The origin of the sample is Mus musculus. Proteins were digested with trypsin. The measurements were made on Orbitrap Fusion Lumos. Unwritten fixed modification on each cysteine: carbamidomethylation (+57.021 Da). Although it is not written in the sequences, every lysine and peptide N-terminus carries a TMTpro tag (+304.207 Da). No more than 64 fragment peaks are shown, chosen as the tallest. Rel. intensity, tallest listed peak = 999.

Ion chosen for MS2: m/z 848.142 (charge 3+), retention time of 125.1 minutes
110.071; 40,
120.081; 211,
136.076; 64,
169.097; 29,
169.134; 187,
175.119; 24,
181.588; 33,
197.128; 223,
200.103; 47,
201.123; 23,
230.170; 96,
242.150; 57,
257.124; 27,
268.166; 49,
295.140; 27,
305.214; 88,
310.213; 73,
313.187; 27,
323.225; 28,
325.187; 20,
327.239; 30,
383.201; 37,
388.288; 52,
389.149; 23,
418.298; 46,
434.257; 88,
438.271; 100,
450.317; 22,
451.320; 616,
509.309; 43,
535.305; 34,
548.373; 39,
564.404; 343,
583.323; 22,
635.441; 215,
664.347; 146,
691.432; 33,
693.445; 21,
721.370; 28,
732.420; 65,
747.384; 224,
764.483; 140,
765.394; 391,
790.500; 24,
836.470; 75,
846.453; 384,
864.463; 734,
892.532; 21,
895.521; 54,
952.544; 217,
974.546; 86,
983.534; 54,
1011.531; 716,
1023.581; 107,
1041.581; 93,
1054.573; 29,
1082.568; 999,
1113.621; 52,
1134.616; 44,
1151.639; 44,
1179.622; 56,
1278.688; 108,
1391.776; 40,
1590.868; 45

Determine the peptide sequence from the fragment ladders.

Precursor at m/z 848.142 and 3+, hence neutral mass 2541.404 Da.

For the y series, read from the C-terminus and start from water plus a proton (19.018):
y1 451.320: +432.302 = K(+304.21)
y2 564.404: +113.084 = L/I
y3 635.441: +71.037 = A
y4 764.483: +129.042 = E
y5 895.521: +131.038 = M
y6 952.544: +57.023 = G
y7 1023.581: +71.037 = A
y8 1151.639: +128.058 = Q
Spacing between the final y ion and MH+: 1390.77 = residues left unassigned

Here is the b series, read from the N-terminus and starting from a proton (1.007):
b1 434.257: +433.250 = E with the terminal +304.21
b2 535.305: +101.048 = T
b3 664.347: +129.042 = E
b4 765.394: +101.047 = T
b5 864.463: +99.069 = V
b6 1011.531: +147.068 = F
b7 1082.568: +71.037 = A
b8 1179.622: +97.054 = P
b9 1278.688: +99.066 = V
b10 1391.776: +113.088 = L/I
b12 1590.868: +199.092 = a gap that could be A + Q

Matched peptide: ETETVFAPVIQAGMEALK. Calculated mass: 2541.401 Da. These steps cannot tell L from I.

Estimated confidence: 99%
Assignments:
- 120.08: imm F
- 169.10: AP internal
- 169.13: PV-CO internal
- 197.13: PV internal
- 200.10: QA internal
- 201.12: TV internal
- 242.15: IQ internal
- 257.12: QAG internal
- 268.17: APV internal
- 305.21: intact tag
- 310.21: PVI internal
- 313.19: IQA internal
- 389.15: AGME internal
- 434.26: b(1)
- 438.27: PVIQ internal
- 451.32: y(1)
- 509.31: PVIQA internal
- 535.31: b(2)
- 564.40: y(2)
- 635.44: y(3)
- 664.35: b(3)
- 747.38: b(4)-H2O
- 764.48: y(4)
- 765.39: b(4)
- 836.47: a(5)
- 846.45: b(5)-H2O
- 864.46: b(5)
- 895.52: y(5)
- 952.54: y(6)
- 983.53: a(6)
- 1011.53: b(6)
- 1023.58: y(7)
- 1054.57: a(7)
- 1082.57: b(7)
- 1134.62: y(8)-NH3
- 1151.64: y(8)
- 1179.62: b(8)
- 1278.69: b(9)
- 1391.78: b(10)
- 1590.87: b(12)